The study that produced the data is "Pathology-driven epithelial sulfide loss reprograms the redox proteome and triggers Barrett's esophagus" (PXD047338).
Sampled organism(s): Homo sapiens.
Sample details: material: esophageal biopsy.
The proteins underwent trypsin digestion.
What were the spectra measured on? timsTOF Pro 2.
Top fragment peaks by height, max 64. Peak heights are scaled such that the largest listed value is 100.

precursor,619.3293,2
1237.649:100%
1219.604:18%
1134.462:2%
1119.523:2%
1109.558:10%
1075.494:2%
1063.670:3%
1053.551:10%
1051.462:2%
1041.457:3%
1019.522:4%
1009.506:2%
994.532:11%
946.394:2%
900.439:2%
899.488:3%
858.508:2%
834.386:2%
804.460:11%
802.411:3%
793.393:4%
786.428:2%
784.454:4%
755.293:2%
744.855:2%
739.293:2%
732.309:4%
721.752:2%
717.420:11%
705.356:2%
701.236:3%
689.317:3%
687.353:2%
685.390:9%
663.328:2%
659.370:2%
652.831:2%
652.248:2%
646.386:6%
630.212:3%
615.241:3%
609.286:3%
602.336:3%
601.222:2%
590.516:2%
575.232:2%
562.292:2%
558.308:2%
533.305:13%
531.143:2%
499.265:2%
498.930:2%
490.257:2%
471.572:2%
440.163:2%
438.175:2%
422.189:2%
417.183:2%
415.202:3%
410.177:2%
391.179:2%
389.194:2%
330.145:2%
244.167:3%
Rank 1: KDW[Trp->Kynurenin]SALSSLAR
Certainty: probable
Modifications: oxidation to kynurenine on W3
Elemental formula: C53H88N16O18
Calculated monoisotopic mass: 1236.6463 Da
Precursor mass error: -1.8 ppm
Explained intensity: 51%
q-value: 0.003
Taxon: Homo sapiens
Residues the ladder does not order: S7-R11
Annotation: 417.183 [b3-NH3], 533.305 [y5], 646.386 [y6], 687.353 [b6-H2O], 705.356 [b6], 717.420 [y7], 804.460 [y8], 994.532 [y9], 1109.558 [y10], 1237.649 [parent]